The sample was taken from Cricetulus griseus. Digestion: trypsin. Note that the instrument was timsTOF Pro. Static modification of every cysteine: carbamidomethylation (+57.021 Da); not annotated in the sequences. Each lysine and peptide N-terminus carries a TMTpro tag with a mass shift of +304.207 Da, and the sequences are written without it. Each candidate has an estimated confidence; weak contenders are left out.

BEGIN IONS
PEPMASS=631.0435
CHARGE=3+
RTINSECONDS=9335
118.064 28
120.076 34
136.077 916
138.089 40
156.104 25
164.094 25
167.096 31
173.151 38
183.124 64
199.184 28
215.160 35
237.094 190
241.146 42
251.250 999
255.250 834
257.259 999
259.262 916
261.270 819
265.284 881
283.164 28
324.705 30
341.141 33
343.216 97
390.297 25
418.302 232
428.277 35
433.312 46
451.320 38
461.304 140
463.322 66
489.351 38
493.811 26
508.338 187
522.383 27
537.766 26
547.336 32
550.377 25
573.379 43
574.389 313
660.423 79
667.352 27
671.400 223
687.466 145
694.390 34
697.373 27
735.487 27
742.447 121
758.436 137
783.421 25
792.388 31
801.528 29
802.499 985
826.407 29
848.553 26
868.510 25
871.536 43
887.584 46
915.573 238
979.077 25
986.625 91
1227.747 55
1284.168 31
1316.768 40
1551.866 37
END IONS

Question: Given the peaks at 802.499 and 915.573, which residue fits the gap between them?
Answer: The gap amounts to 113.074; the matching residue is leucine or isoleucine (L/I) at residue mass 113.084.

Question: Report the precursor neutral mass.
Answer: 1890.109 Da, from (m/z − 1.00728) × 3.

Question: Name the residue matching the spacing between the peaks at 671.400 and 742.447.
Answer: A gap of 71.047 fits alanine (A), residue mass 71.037.

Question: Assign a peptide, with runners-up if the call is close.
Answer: GVLLDLAYAYGK
Chance of being right: 0.99

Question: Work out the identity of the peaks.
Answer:
136.077  imm Y
433.312  a2
451.320  y1
461.304  b2
508.338  y2
574.389  b3
671.400  y3
687.466  b4
742.447  y4
802.499  b5
887.584  a6
915.573  b6
986.625  b7

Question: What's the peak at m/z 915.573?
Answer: The annotation at m/z 915.573 is b6, which stands for the first 6 residues (GVLLDL), charge 1+.